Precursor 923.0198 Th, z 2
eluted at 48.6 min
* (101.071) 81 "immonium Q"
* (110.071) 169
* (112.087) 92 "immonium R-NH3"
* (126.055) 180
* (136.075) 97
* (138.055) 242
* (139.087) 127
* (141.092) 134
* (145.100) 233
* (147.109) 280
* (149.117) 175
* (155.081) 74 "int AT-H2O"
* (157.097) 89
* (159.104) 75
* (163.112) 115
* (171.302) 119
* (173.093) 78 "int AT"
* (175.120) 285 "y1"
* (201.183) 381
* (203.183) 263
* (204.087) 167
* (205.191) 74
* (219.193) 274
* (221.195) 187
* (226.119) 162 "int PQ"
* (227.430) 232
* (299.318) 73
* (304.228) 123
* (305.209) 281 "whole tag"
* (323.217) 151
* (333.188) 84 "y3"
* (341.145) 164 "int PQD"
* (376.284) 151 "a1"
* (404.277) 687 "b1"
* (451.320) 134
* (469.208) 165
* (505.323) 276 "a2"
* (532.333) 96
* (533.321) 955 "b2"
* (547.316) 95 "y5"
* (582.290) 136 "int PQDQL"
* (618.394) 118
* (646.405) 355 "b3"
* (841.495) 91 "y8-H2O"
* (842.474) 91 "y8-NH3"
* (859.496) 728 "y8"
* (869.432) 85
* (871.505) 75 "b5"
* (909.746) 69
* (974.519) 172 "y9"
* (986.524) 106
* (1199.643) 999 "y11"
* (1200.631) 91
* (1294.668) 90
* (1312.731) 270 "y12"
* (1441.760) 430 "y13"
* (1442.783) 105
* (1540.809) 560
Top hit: [+304.2054]-VELPQDQLATLTGR
How sure: 99%
Theoretical neutral mass: 1844.0310 Da; Explained intensity: 55%; Bond coverage: 8 of 13; Protein: Malate dehydrogenase (MDH2, A0A8C2S6Z1)

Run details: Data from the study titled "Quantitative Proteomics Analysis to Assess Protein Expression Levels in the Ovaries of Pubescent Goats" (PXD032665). Species: Capra hircus. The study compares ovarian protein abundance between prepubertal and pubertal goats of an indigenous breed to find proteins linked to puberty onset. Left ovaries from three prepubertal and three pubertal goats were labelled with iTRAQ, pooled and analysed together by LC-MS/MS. Conditions of this sample: strain: Anhui white goat; material: ovary; itraq mix: prepubertal and pubertal ovaries. Proteolysis: trypsin. The experiment used Q Exactive HF as its mass spectrometer.